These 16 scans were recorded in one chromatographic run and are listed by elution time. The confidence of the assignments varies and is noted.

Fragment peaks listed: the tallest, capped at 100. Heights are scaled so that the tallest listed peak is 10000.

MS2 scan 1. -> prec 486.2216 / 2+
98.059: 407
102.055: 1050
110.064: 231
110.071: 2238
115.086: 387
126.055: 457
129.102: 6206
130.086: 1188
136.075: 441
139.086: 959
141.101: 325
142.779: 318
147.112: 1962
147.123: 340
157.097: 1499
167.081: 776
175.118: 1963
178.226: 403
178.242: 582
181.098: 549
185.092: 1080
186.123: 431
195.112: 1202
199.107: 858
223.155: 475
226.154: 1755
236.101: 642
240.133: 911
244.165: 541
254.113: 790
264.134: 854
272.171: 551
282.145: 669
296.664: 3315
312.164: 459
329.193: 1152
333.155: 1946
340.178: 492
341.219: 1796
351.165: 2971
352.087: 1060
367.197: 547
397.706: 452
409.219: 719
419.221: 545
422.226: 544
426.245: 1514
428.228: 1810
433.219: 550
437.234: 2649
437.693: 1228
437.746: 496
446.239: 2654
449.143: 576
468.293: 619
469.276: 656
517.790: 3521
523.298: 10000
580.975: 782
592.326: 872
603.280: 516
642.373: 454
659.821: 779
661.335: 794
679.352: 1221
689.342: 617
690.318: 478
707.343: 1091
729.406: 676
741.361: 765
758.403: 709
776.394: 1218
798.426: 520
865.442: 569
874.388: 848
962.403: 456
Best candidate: PPSS(+79.97)PPPGR, almost certain, 98%
Bond coverage: 7 of 8
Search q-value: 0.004
Cleavage: one end was not made by the enzyme
Peak annotations:
  175.12 y1
  195.11 b2
  264.13 b3-H2O
  282.15 b3
  296.66 y6-H3PO4²⁺
  312.16 y3-NH3
  329.19 y3
  340.18 y7-H3PO4²⁺
  351.17 b4-H3PO4
  352.09 internal PSS(+79.97)
  409.22 y4-NH3
  426.25 y4
  437.23 prec-H3PO4²⁺
  437.69 y8²⁺
  449.14 b4
  523.30 y5
  592.33 y6-H3PO4
  679.35 y7-H3PO4
  776.39 y8-H3PO4
  874.39 y8

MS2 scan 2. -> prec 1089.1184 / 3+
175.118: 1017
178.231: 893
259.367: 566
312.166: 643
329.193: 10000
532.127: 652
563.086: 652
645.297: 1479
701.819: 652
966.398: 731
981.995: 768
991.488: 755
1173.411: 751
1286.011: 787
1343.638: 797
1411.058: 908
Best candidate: LSLQHTQQNADGQEDGES(+79.97)ERNSDGSGDPGR as its M+1 isotope, less likely, 15% or LS(+79.97)LQHTQQNADGQEDGESERNSDGSGDPGR as its M+1 isotope, less likely, 15% or LSLQHTQQNADGQEDGESERNS(+79.97)DGSGDPGR as its M+1 isotope, less likely, 15% or LSLQHT(+79.97)QQNADGQEDGESERNSDGSGDPGR as its M+1 isotope, less likely, 10%
Same sequence; the site is what is uncertain.
Peak annotations (first sequence):
  175.12 y1
  312.17 y3-NH3
  329.19 y3
  645.30 y7
  1411.06 b26²⁺

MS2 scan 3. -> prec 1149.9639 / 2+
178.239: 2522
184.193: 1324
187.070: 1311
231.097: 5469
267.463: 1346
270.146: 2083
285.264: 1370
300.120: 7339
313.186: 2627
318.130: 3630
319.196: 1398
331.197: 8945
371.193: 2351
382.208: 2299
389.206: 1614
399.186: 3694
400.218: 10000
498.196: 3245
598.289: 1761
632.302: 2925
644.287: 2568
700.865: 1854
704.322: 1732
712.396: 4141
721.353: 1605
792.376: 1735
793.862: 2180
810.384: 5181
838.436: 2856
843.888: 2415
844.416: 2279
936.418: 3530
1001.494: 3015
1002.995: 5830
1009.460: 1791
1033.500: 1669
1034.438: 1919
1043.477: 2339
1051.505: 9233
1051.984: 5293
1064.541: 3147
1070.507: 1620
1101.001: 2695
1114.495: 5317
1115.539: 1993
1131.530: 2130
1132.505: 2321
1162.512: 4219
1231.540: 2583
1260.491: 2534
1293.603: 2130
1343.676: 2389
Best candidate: TESVTSGPLS(+79.97)PEGS(+79.97)PSKS(+79.97)PSK, more likely than not, 75% or TESVTS(+79.97)GPLSPEGS(+79.97)PSKS(+79.97)PSK, less likely, 5% or TESVT(+79.97)SGPLSPEGS(+79.97)PSKS(+79.97)PSK, less likely, 5%
Same sequence; the site is what is uncertain.
Peak annotations (first sequence):
  187.07 internal EG
  231.10 b2
  300.12 b3-H2O
  313.19 y3-H2O
  318.13 b3
  331.20 y3
  399.19 b4-H2O
  400.22 y4-H3PO4
  498.20 y4
  644.29 b7-H2O
  712.40 y7-H3PO4
  810.38 y7
  936.42 y9-H3PO4
  1162.51 y11-H3PO4
  1260.49 y11

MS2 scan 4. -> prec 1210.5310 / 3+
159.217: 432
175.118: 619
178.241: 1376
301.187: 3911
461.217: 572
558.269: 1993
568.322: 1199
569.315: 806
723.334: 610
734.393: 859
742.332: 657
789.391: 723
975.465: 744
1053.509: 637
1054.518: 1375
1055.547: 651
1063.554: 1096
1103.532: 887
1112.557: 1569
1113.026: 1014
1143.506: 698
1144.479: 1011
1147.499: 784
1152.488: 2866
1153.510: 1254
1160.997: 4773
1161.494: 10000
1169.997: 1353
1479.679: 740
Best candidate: GDTSTTKPGAHPTLDANGDALGHTAC(+57.02)LQDS(+79.97)PC(+57.02)PGK as its M+2 isotope, less likely, 25% or GDTSTTKPGAHPTLDAN(+0.98)GDALGHT(+79.97)AC(+57.02)LQDSPC(+57.02)PGK as its M+1 isotope, less likely, 10% or GDTSTTKPGAHPT(+79.97)LDANGDALGHTAC(+57.02)LQDSPC(+57.02)PGK as its M+2 isotope, less likely, 10%
Peak annotations (first sequence):
  301.19 y3
  461.22 y4
  558.27 y5

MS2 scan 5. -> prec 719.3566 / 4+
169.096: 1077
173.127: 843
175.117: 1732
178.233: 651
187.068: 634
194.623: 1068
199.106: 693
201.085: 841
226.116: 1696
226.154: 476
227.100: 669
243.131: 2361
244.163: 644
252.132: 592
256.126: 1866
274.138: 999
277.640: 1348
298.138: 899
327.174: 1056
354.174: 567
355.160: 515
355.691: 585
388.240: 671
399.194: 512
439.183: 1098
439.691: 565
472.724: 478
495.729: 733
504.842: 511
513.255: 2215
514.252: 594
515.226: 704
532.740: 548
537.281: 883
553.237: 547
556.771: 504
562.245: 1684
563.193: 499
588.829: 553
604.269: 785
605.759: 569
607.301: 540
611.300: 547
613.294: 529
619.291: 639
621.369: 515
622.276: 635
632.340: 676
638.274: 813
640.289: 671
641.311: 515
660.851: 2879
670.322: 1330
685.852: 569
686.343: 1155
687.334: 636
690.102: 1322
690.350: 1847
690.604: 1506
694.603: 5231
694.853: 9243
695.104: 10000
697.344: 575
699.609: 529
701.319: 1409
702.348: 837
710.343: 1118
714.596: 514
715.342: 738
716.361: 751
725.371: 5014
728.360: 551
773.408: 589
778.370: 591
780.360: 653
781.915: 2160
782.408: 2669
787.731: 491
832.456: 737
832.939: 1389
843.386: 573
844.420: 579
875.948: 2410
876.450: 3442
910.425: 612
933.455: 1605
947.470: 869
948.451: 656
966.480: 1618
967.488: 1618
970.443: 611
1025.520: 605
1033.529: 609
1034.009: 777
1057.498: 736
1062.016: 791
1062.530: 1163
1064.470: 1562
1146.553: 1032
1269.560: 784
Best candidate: GRRN(+0.98)S(+79.97)VGSLDSTIEGSVISSPRPHQR as its M+1 isotope, highly likely, 90%
Bond coverage: 13 of 25
Peak annotations:
  175.12 y1
  243.13 b4²⁺
  277.64 b5-H3PO4²⁺
  327.17 b6-H3PO4²⁺
  355.69 b7-H3PO4²⁺
  399.19 b8-H3PO4²⁺
  439.18 b8-H2O²⁺
  495.73 b9-H2O²⁺
  513.26 b10-H3PO4²⁺
  537.28 y4
  553.24 b10-H2O²⁺
  556.77 b11-H3PO4²⁺
  562.25 b10²⁺
  588.83 y10²⁺
  605.76 b11²⁺
  607.30 b12-H3PO4²⁺
  632.34 y11²⁺
  660.85 y12²⁺
  694.60 prec-H3PO4⁴⁺
  694.85 prec-H3PO4⁴⁺ isotope
  695.10 prec-H3PO4⁴⁺ 2nd isotope
  714.60 prec-H2O⁴⁺
  716.36 y13-H2O²⁺
  725.37 y13²⁺
  728.36 b14-H3PO4²⁺
  773.41 y6-NH3
  781.92 y14²⁺
  832.46 y15²⁺
  875.95 y16²⁺
  876.45 y16²⁺ isotope
  933.46 y17²⁺
  947.47 y8-NH3
  1025.52 b10-H3PO4
  1033.53 y19²⁺
  1062.02 y20²⁺

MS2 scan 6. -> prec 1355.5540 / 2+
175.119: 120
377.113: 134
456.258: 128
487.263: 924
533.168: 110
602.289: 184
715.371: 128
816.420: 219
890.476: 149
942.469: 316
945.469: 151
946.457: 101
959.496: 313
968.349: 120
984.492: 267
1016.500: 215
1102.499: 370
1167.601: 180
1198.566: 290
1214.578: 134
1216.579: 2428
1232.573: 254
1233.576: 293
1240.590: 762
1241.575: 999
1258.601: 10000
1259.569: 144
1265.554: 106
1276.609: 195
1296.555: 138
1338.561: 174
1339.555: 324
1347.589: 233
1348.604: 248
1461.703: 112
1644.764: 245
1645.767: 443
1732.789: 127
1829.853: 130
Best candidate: SSC(+57.02)SEYS(+79.97)PSPSLDSEAETLDGGPTR as its M+1 isotope, less likely, 20% or SSC(+57.02)SEYSPS(+79.97)PSLDSEAETLDGGPTR as its M+1 isotope, less likely, 15% or S(+79.97)SC(+57.02)SEYSPSPSLDSEAETLDGGPTR as its M+1 isotope, less likely, 15% or SSC(+57.02)SEY(+79.97)SPSPSLDSEAETLDGGPTR as its M+1 isotope, less likely, 10%
Same sequence; the site is what is uncertain.
Peak annotations (first sequence):
  175.12 y1
  487.26 y5
  533.17 b5-H2O
  602.29 y6
  715.37 y7
  816.42 y8
  945.47 y9
  1016.50 y10
  1232.57 y12
  1233.58 y12 isotope
  1347.59 y13
  1348.60 y13 isotope
  1644.76 y16
  1645.77 y16 isotope

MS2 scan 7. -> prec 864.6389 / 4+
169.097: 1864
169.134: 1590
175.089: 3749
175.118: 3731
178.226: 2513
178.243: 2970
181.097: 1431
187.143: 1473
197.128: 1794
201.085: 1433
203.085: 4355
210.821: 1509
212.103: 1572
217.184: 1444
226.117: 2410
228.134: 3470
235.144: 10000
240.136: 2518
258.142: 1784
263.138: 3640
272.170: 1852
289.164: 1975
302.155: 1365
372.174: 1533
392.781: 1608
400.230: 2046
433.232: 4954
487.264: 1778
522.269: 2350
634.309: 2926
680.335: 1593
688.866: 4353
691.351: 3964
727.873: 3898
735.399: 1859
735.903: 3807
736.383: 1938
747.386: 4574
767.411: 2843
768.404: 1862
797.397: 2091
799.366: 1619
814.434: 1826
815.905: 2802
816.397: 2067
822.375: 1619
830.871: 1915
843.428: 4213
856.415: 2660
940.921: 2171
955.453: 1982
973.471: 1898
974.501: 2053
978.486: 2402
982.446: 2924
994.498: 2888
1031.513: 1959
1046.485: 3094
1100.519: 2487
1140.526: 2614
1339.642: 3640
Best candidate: AMVQVS(+79.97)DQTMHSIPTSPSHGSAAAYQGFSPQR as its M+2 isotope, less likely, 30% or AMVQVSDQTMHS(+79.97)IPTSPSHGSAAAYQGFSPQR as its M+2 isotope, less likely, 20% or AMVQVSDQTMHSIPTS(+79.97)PSHGSAAAYQGFSPQR as its M+2 isotope, less likely, 15% or AMVQVSDQT(+79.97)MHSIPTSPSHGSAAAYQGFSPQR as its M+2 isotope, less likely, 10%
Same sequence; the site is what is uncertain.
Peak annotations (first sequence):
  175.09 a2
  175.12 y1
  203.09 b2
  302.16 b3
  400.23 y3
  487.26 y4
  691.35 y6
  822.38 y16-NH3²⁺
  973.47 y19²⁺
  1339.64 y13

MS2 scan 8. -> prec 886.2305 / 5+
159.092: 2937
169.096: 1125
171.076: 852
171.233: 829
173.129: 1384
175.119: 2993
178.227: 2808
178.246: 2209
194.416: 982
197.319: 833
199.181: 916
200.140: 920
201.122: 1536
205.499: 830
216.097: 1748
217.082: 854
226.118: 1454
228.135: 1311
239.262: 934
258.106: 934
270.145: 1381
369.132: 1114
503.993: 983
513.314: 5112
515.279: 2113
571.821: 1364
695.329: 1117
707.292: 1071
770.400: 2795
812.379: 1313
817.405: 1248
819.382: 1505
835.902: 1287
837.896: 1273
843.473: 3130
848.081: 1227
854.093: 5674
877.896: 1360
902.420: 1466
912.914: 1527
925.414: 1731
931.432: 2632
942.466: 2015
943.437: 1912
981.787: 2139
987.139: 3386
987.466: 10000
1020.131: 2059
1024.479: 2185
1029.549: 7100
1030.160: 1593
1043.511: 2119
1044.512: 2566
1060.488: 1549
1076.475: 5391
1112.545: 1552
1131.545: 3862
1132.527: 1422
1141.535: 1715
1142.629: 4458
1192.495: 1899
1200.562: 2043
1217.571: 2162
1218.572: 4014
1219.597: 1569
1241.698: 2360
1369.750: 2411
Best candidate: LIRPEYAWIVQPAS(+79.97)GAVSDRPGASPKRN(+0.98)HDGEC(+57.02)TAAPTNR as its M+1 isotope, less likely, 25% or LIRPEYAWIVQPASGAVSDRPGAS(+79.97)PKRNHDGEC(+57.02)TAAPTNR as its M+2 isotope, less likely, 15% or LIRPEYAWIVQPAS(+79.97)GAVSDRPGASPKRNHDGEC(+57.02)TAAPTNR as its M+2 isotope, less likely, 5% or LIRPEYAWIVQPAS(+79.97)GAVSDRPGASPKRNHDGEC(+57.02)TAAPTN(+0.98)R as its M+1 isotope, less likely, 5%
Peak annotations (first sequence):
  159.09 imm W
  175.12 y1
  199.18 a2
  216.10 internal GAS
  226.12 internal PGA
  228.14 internal GAV
  270.15 internal APT
  515.28 b8²⁺
  571.82 b9²⁺
  843.47 b7
  912.91 y16²⁺
  1029.55 b8
  1060.49 y20-NH3²⁺
  1076.48 y10
  1142.63 b9
  1241.70 b10
  1369.75 b11

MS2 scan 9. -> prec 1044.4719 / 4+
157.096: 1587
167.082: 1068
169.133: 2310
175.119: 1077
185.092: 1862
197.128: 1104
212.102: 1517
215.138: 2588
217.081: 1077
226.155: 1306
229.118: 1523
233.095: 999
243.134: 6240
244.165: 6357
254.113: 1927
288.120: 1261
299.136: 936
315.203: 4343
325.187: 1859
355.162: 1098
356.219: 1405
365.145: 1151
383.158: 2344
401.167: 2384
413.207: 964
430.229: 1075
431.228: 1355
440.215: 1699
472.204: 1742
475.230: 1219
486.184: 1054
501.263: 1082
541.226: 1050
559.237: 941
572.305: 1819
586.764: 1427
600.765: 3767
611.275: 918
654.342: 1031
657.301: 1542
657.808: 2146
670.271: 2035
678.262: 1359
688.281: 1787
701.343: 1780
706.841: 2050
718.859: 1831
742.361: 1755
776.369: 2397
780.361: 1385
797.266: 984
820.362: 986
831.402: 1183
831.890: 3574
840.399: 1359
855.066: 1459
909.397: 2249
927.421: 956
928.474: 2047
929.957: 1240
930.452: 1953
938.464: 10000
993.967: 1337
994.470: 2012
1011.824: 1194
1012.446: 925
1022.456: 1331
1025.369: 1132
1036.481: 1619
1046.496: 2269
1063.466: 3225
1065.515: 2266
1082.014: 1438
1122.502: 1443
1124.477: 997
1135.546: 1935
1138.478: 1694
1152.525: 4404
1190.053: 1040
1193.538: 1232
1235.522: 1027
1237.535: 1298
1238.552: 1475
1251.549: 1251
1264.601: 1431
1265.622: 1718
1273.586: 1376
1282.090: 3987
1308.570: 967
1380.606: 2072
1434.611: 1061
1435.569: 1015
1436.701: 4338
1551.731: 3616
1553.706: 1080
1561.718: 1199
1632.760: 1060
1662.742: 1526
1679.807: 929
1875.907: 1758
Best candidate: IELPNST(+79.97)STEVEMTPSSEASEPVQN(+0.98)GNLSHNIEAADAPK, highly likely, 90%
Bond coverage: 21 of 38
Peak annotations:
  157.10 internal PS-CO
  167.08 internal PS-H2O
  169.13 internal PV-CO
  185.09 internal PS
  197.13 internal PV
  212.10 internal PN
  215.14 a2
  217.08 internal SE
  226.16 y2-H2O
  229.12 internal EV
  233.10 internal MT
  243.13 b2
  244.17 y2
  288.12 internal SEA
  299.14 internal PNS
  315.20 y3
  325.19 internal LPN
  355.16 internal ADAP
  356.22 b3
  401.17 internal PSSE
  413.21 y4-NH3
  430.23 y4
  440.22 internal PVQN(+0.98)
  472.20 internal PSSEA
  501.26 y5
  559.24 internal PSSEAS
  572.31 y6
  611.28 internal PVQN(+0.98)GN
  654.34 b6
  701.34 y7
  718.86 y14²⁺
  776.37 y15²⁺
  831.40 y16-H2O²⁺
  831.89 y16-NH3²⁺
  840.40 y16²⁺
  855.07 y25³⁺
  928.47 y9
  929.96 y18-NH3²⁺
  930.45 y18-NH3²⁺ isotope
  938.46 y18²⁺
  993.97 y19-H2O²⁺
  994.47 y19-NH3²⁺
  1046.50 y20²⁺
  1065.52 y10
  1082.01 y21²⁺
  1135.55 y11-NH3
  1190.05 y23²⁺
  1251.55 b11
  1273.59 y25-NH3²⁺
  1282.09 y25²⁺
  1380.61 b12
  1436.70 y14
  1551.73 y15
  1662.74 y16-NH3
  1679.81 y16
  1875.91 y18

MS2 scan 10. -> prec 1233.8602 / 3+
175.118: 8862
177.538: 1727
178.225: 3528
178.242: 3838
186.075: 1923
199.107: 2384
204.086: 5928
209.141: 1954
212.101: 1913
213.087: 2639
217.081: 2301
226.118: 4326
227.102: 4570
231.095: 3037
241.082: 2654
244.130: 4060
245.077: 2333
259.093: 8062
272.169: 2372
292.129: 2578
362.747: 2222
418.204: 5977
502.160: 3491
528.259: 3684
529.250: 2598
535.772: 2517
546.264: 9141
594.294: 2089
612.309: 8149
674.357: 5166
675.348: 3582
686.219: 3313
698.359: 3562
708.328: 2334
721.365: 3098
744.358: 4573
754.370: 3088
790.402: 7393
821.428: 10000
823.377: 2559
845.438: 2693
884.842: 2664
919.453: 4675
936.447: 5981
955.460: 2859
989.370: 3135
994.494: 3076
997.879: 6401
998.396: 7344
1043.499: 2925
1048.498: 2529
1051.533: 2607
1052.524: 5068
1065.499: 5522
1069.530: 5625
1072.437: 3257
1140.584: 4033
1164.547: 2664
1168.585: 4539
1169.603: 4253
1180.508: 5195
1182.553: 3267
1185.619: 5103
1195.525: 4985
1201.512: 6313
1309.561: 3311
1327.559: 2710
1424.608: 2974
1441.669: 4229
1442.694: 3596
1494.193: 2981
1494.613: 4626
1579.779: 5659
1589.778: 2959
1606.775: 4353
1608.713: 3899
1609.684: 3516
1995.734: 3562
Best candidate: EEIDKFGIHVYQFPEC(+57.02)DS(+79.97)DEDEDFKQQDR as its M+1 isotope, highly likely, 85%
Bond coverage: 14 of 28
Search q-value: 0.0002
Peak annotations:
  175.12 y1
  231.10 a2
  241.08 b2-H2O
  259.09 b2
  418.20 y3
  502.16 internal PEC(+57.02)D
  528.26 y4-H2O
  546.26 y4
  674.36 y5
  721.37 b12-H2O²⁺
  744.36 b6-H2O
  821.43 y6
  884.84 y14-H3PO4²⁺
  936.45 y7
  997.88 y16-H3PO4²⁺
  1051.53 b9-H2O
  1052.52 b9-NH3
  1065.50 y8
  1069.53 b9
  1168.59 b10
  1180.51 y9
  1309.56 y10
  1424.61 y11
  1442.69 b12-NH3
  1589.78 b13-NH3
  1606.78 b13

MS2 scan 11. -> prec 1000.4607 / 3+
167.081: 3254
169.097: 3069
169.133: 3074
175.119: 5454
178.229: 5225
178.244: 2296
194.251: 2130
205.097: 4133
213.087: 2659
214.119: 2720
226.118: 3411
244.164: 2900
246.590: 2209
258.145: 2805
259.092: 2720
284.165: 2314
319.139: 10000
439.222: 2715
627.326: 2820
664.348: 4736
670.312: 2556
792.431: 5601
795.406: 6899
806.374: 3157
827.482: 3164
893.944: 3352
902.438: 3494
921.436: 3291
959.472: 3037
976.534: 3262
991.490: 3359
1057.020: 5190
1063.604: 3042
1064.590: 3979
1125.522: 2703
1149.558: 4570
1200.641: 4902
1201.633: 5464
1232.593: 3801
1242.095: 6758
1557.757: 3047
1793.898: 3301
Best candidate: FGNVDADS(+79.97)PVEETIQ(+0.98)DHSALKSSMLAR as its M+1 isotope, about even, 60% or FGNVDADS(+79.97)PVEETIQDHSALKSSMLAR as its M+2 isotope, less likely, 30%
The extra dalton could be deamidation or an isotope peak.
Peak annotations (first sequence):
  175.12 y1
  205.10 b2
  319.14 b3
  664.35 y6
  792.43 y7
  1057.02 y19²⁺
  1063.60 y10
  1200.64 y11
  1242.10 y23-H3PO4²⁺

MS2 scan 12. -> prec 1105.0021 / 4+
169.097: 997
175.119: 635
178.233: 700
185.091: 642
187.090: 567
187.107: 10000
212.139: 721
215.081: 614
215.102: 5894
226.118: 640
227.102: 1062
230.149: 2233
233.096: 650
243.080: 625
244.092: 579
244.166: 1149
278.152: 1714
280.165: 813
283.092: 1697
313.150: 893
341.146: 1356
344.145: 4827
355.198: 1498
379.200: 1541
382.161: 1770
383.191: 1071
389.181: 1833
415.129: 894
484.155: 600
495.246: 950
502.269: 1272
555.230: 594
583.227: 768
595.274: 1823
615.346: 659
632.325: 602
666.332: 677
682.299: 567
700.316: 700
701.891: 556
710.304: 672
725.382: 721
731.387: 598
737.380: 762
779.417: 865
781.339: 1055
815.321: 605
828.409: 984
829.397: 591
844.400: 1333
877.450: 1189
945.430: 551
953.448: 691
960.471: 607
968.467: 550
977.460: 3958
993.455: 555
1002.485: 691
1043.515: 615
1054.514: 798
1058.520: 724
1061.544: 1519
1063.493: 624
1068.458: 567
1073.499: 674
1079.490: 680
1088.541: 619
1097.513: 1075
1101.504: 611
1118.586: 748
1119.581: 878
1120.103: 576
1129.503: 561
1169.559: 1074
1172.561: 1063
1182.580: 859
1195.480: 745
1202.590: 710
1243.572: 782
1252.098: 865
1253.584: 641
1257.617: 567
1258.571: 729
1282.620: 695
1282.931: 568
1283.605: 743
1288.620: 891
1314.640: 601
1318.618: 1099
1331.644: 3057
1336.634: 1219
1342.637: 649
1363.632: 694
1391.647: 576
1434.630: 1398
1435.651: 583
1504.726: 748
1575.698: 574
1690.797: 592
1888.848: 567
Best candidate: DVEMGNSVIEENEMKKPY(+79.97)QLIAQDNEPEKPVADSETKM as its M+1 isotope, less likely, 25% or DVEMGNSVIEEN(+0.98)EMKKPY(+79.97)QLIAQDNEPEKPVADSETKM, less likely, 25% or DVEMGNSVIEENEMKKPY(+79.97)QLIAQDN(+0.98)EPEKPVADSETKM, less likely, 15% or DVEMGN(+0.98)SVIEENEMKKPY(+79.97)QLIAQDNEPEKPVADSETKM, less likely, 10%
The extra dalton could be deamidation or an isotope peak.
Peak annotations (first sequence):
  187.11 a2
  215.10 b2
  278.15 y2
  341.15 internal NEP
  344.15 b3
  355.20 internal PEK
  379.20 y3
  382.16 y7-H2O²⁺
  383.19 internal PVAD
  595.27 y5
  666.33 y12²⁺
  710.30 y6
  781.34 y7
  815.32 b8-NH3
  945.43 b9
  977.46 y9
  1088.54 y10-NH3
  1243.57 y21²⁺
  1314.64 y12-NH3
  1331.64 y12
  1888.85 y17

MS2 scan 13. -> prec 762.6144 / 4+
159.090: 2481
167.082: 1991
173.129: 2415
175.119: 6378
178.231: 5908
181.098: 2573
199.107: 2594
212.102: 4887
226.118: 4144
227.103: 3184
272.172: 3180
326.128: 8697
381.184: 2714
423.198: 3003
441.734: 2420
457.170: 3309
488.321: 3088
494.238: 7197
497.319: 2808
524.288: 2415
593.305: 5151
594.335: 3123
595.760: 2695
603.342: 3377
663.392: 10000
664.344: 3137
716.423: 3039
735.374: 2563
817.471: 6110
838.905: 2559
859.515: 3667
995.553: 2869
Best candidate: MGHMPNYQFVYQNLHDLPVPS(+79.97)PKPR as its M+2 isotope, more likely than not, 80%
Peak annotations:
  175.12 y1
  272.17 y2
  326.13 b3
  381.18 y6²⁺
  457.17 b4
  497.32 y4
  593.31 y10²⁺
  663.39 y6-H3PO4
  859.52 y8-H3PO4

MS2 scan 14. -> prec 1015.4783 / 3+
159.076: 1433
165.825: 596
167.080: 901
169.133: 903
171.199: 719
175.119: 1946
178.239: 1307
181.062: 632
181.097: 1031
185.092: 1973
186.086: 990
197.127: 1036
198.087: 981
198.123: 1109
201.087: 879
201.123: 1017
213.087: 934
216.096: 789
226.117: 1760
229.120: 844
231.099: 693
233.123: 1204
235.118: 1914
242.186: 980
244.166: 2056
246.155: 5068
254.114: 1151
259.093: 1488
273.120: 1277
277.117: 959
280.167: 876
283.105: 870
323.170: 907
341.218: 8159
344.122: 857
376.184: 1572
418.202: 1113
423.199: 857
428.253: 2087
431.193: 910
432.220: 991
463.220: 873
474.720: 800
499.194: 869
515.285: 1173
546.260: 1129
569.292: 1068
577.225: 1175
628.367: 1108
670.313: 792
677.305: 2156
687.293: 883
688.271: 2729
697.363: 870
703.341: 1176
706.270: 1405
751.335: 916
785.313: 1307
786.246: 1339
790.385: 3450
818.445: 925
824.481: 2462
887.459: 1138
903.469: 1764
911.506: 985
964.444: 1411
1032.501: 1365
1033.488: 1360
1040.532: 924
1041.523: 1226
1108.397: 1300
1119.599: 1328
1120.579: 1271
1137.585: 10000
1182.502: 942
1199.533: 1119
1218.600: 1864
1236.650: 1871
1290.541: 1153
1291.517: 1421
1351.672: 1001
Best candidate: ASGQSFEVILKSPSDLS(+79.97)PES(+79.97)PVLSSPPK as its M+1 isotope, less likely, 35% or ASGQSFEVILKS(+79.97)PSDLS(+79.97)PESPVLSSPPK as its M+1 isotope, less likely, 25% or ASGQSFEVILKS(+79.97)PSDLSPES(+79.97)PVLSSPPK as its M+1 isotope, less likely, 10% or ASGQSFEVILKSPS(+79.97)DLS(+79.97)PESPVLSSPPK as its M+1 isotope, less likely, 5%
Same sequence; the site is what is uncertain.
Peak annotations (first sequence):
  159.08 b2
  198.09 b3-H2O
  216.10 b3
  244.17 y2
  273.12 internal SGQ
  341.22 y3
  376.18 internal FEV
  428.25 y4
  431.19 b5
  463.22 internal SFEV
  515.29 y5
  628.37 y6
  824.48 y8
  1119.60 y11-H3PO4
  1199.53 b22-H2O²⁺
  1351.67 b26-H3PO4²⁺

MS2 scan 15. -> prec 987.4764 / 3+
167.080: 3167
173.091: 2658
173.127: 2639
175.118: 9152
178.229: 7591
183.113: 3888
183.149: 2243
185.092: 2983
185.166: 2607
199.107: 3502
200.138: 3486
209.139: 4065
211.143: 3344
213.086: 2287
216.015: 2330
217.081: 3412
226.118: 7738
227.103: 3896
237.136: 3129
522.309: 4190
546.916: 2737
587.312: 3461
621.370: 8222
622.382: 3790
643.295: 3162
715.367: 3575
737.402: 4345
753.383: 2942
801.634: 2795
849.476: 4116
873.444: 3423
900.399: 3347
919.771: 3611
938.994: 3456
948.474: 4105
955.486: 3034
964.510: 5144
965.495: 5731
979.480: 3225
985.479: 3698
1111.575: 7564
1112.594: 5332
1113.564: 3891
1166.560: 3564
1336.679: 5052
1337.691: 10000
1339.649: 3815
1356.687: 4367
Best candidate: LSAS(+79.97)PPGHPTPIDGGASPQFDLDVFISR as its M+2 isotope, less likely, 35% or LS(+79.97)ASPPGHPTPIDGGASPQFDLDVFISR as its M+2 isotope, less likely, 25% or LSASPPGHPT(+79.97)PIDGGASPQFDLDVFISR as its M+2 isotope, less likely, 15% or LSASPPGHPTPIDGGAS(+79.97)PQFDLDVFISR as its M+2 isotope, less likely, 10%
Same sequence; the site is what is uncertain.
Peak annotations (first sequence):
  173.13 a2
  175.12 y1
  183.11 b2-H2O
  522.31 y4
  621.37 y5
  849.48 y7
  964.51 y8
  1111.58 y9
  1336.68 y11
  1337.69 y11 isotope

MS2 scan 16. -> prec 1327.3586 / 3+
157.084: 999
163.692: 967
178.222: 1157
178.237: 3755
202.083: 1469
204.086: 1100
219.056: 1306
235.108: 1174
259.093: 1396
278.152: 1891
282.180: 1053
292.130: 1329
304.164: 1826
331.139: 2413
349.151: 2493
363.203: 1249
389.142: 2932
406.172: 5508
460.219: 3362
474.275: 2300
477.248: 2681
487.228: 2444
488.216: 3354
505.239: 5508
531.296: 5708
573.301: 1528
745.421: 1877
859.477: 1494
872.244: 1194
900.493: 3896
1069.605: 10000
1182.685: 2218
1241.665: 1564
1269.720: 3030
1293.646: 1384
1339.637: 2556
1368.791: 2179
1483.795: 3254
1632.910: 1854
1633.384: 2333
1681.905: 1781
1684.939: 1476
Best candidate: NSFGVIPSTPLAIHT(+79.97)PLMPNQSIDVSLPLNTLGPVMK as its M+1 isotope, less likely, 35% or NSFGVIPST(+79.97)PLAIHTPLMPNQSIDVSLPLNTLGPVMK as its M+1 isotope, less likely, 25% or NSFGVIPSTPLAIHTPLMPNQS(+79.97)IDVSLPLNTLGPVMK as its M+1 isotope, less likely, 15% or NSFGVIPS(+79.97)TPLAIHTPLMPNQSIDVSLPLNTLGPVMK as its M+1 isotope, less likely, 15%
Same sequence; the site is what is uncertain.
Peak annotations (first sequence):
  202.08 b2
  235.11 internal SF
  278.15 y2
  282.18 internal PLA
  292.13 internal SFG
  304.16 internal FGV
  331.14 b3-H2O
  349.15 b3
  389.14 b4-NH3
  406.17 b4
  474.28 y4
  477.25 a5
  487.23 b5-H2O
  488.22 b5-NH3
  505.24 b5
  531.30 y5
  745.42 y7
  859.48 y8
  1069.61 y10
  1182.69 y11
  1269.72 y12
  1368.79 y13

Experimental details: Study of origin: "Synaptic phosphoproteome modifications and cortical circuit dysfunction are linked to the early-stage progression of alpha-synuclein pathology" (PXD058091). Taxonomy: Mus musculus. Conditions of this sample: strain: C57; material: sensorimotor cortex homogenate; treatment: alpha-synuclein preformed fibrils; time: 3 months post-injection; extract: phosphopeptide enrichment (PolyMAC). Protease for the digest: trypsin. Instrument: Orbitrap Fusion Lumos (fragmentation by HCD).